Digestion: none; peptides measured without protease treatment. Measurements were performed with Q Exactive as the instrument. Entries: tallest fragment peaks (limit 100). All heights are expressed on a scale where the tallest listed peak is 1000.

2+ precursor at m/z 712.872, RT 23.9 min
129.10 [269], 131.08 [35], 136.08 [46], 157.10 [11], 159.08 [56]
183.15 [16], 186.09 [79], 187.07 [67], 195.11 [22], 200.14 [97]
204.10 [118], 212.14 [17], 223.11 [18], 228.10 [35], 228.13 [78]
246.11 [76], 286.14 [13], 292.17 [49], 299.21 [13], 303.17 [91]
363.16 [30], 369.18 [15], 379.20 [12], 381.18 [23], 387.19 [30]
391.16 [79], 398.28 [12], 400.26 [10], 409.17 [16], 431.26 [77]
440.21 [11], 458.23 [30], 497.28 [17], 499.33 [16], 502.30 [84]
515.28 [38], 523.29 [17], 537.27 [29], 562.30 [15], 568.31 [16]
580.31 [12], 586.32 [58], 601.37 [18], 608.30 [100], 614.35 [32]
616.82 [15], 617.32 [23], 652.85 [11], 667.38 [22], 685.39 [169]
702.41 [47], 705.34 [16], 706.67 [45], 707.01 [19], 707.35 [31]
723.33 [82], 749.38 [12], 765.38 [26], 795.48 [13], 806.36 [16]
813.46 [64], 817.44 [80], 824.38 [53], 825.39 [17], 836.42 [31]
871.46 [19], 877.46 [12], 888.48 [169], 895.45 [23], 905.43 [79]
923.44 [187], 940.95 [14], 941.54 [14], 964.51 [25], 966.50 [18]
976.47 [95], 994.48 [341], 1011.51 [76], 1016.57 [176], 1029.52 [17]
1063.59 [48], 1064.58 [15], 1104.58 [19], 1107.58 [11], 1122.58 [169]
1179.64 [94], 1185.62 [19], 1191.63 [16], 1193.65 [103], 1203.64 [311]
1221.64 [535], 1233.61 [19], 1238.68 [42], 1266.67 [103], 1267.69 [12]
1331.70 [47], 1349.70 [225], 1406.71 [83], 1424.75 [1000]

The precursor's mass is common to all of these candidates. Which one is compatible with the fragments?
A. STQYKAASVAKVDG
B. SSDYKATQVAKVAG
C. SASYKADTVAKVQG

C

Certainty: 0.99
Ions assigned:
  131.08 a2+
  136.08 immonium Y
  159.08 b2+
  186.09 y2-H2O+
  187.07 y2-NH3+
  200.14 int. KA
  204.10 y2+
  228.10 b3-H2O+
  228.13 int. VQ
  246.11 b3+
  286.14 y3-NH3+
  292.17 int. YK
  299.21 int. VAK
  303.17 y3+
  379.20 int. SYK
  381.18 a4+
  387.19 int. ADTV
  391.16 b4-H2O+
  398.28 int. VAKV
  400.26 int. TVAK
  409.17 b4+
  431.26 y4+
  502.30 y5+
  537.27 b5+
  580.31 a6+
  601.37 y6+
  608.30 b6+
  685.39 y7-NH3+
  702.41 y7+
  723.33 b7+
  806.36 b8-H2O+
  817.44 y8+
  824.38 b8+
  871.46 y9-NH3+
  888.48 y9+
  895.45 a9+
  905.43 b9-H2O+
  923.44 b9+
  976.47 b10-H2O+
  994.48 b10+
  1016.57 y10+
  1122.58 b11+
  1179.64 y11+
  1193.65 a12+
  1203.64 b12-H2O+
  1221.64 b12+
  1266.67 y12+
  1331.70 b13-H2O+
  1349.70 b13+